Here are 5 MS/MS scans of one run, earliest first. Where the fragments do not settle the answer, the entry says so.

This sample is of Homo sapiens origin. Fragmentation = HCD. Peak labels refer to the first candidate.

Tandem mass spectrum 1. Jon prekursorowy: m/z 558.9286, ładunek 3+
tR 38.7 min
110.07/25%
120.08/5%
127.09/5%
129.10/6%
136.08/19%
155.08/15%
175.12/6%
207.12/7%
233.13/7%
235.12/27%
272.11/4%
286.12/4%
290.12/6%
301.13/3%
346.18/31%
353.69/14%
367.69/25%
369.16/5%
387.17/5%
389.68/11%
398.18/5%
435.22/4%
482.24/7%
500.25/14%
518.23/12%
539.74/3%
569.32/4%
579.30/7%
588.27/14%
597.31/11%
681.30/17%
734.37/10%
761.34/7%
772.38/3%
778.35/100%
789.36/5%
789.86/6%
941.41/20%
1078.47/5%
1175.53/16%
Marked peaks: y1 +R = 175.12, y3 +GN = 346.18, y5 +GD = 518.23, y6 +Y = 681.30, y7 +P = 778.35, y7(2+) = 389.68, y8 +Y = 941.41, y9 +H = 1078.47, y9(2+) = 539.74, y10 +P = 1175.53, y10(2+) = 588.27, y14(2+) = 789.36, b2 +PG = 155.08, b3 +M = 286.12, b4 +T = 387.17, b5 +L = 500.25, b6 +P = 597.31, b7 +H = 734.37, b7(2+) = 367.69, b4-H2O = 369.16, b5-H2O = 482.24, b6-H2O = 579.30, a2 = 127.09, a6 = 569.32, PH-CO internal = 207.12, PH internal = 235.12, GMT-H2O internal = 272.11, GMT internal = 290.12, HY internal = 301.13, PHY internal = 398.18, immonium H = 110.07, immonium Y = 136.08, y14(2+) M+1 = 789.86
Proposed peptides: {"PGMTLPHYPYGDGNR": "high"}
Cleavages seen: 12 of 14; Observed mass: 1673.764 Da

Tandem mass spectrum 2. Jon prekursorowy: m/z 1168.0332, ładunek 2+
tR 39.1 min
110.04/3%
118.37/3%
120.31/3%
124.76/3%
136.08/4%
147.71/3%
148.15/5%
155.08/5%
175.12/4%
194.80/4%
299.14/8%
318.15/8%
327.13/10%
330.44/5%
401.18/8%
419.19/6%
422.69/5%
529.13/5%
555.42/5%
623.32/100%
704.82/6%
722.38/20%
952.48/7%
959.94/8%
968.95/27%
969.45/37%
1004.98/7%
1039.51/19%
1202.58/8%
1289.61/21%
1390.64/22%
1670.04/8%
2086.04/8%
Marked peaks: y1 +R = 175.12, y5 = 623.32, y6 +V = 722.38, y8 +TE = 952.48, y9 +S = 1039.51, y10 +Y = 1202.58, y11 +S = 1289.61, y12 +T = 1390.64, y17(2+) = 968.95, b2 +YY = 327.13, y17-H2O(2+) = 959.94, a2 = 299.14, PG internal = 155.08, PGY internal = 318.15, immonium Y = 136.08, y17(2+) M+1 = 969.45
Proposed peptides: {"YYAPGYTQTSYSTEVPSTYR with an M+1 precursor": "medium", "YYAPGYTQ(deam)TSYSTEVPSTYR": "very low"}
Observed mass: 2334.052 Da (M+1 peak)

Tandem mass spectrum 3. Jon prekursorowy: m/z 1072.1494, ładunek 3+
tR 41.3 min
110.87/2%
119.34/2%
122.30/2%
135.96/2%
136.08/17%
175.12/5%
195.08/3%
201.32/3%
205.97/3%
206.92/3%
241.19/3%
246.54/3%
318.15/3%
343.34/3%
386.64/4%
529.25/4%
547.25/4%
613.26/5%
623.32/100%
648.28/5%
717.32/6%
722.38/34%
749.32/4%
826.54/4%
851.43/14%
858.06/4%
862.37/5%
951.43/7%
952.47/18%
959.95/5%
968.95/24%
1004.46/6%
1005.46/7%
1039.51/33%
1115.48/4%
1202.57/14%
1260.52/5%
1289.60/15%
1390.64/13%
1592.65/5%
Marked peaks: y1 +R = 175.12, y5 = 623.32, y6 +V = 722.38, y7 +E = 851.43, y8 +T = 952.47, y9 +S = 1039.51, y10 +Y = 1202.57, y11 +S = 1289.60, y12 +T = 1390.64, y17(2+) = 968.95, y18(2+) +A = 1004.46, y17-H2O(2+) = 959.95, b10-H2O = 862.37, b13-NH3 = 1260.52, PGYTQ internal = 547.25, immonium Y = 136.08
Proposed peptides: {"GANTASYSGAYYAPGYTQTSYSTEVPSTYR with an M+1 precursor": "fairly high"}
Cleavages seen: 11 of 29; Observed mass: 3213.426 Da (M+1 peak)

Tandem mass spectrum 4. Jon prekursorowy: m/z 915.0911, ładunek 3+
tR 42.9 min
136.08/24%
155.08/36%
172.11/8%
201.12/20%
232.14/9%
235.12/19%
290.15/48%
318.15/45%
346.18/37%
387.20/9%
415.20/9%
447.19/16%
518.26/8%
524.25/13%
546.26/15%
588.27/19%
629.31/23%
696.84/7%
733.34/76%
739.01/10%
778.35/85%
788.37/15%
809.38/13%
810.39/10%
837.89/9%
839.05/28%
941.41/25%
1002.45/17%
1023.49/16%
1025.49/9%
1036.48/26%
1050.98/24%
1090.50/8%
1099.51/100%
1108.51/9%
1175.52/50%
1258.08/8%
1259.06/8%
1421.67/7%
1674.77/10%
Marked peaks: y3 +GNR = 346.18, y7 = 778.35, y8 +Y = 941.41, y10 +PH = 1175.52, y10(2+) = 588.27, y15 = 1674.77, y15(2+) = 837.89, y18(2+) +SQN = 1002.45, y19(2+) +P = 1050.98, y20(2+) +P = 1099.51, y23(2+) +PGY = 1258.08, y23(3+) = 839.05, b5 = 546.26, y20-H2O(2+) = 1090.50, b8-H2O = 809.38, a2 = 201.12, PG internal = 155.08, PH internal = 235.12, PGY internal = 318.15, PGYP internal = 415.20, PPSQN internal = 524.25, immonium Y = 136.08
Proposed peptides: {"Q(deam)VPGYPPSQNPGMTLPHYPYGDGNR": "fairly high"}
Cleavages seen: 9 of 24; Observed mass: 2742.251 Da

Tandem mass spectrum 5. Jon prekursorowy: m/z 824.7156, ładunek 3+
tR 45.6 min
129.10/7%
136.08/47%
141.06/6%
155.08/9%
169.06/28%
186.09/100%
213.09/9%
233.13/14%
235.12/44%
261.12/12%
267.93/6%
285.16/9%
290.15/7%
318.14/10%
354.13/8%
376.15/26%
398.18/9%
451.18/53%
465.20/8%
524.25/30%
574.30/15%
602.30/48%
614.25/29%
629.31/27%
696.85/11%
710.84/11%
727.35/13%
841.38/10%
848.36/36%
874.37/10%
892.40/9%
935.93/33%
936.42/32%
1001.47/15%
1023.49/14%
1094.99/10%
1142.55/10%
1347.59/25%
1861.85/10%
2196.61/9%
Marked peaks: y3 +YGD = 354.13, y4 +P = 451.18, y5 +Y = 614.25, y6(2+) +H = 376.15, y7 +P = 848.36, y12 = 1347.59, y17(2+) = 935.93, b2 +GQ = 186.09, b3 +V = 285.16, b6 +PGY = 602.30, b2-NH3 = 169.06, a6 = 574.30, PG internal = 155.08, YP-CO internal = 233.13, PH internal = 235.12, YP internal = 261.12, PGY internal = 318.14, PHY internal = 398.18, PPSQN internal = 524.25, immonium Y = 136.08
Proposed peptides: {"GQVPGYPPSQNPGMTLPHYPYGD": "fairly high"}
Cleavages seen: 9 of 22; Observed mass: 2471.125 Da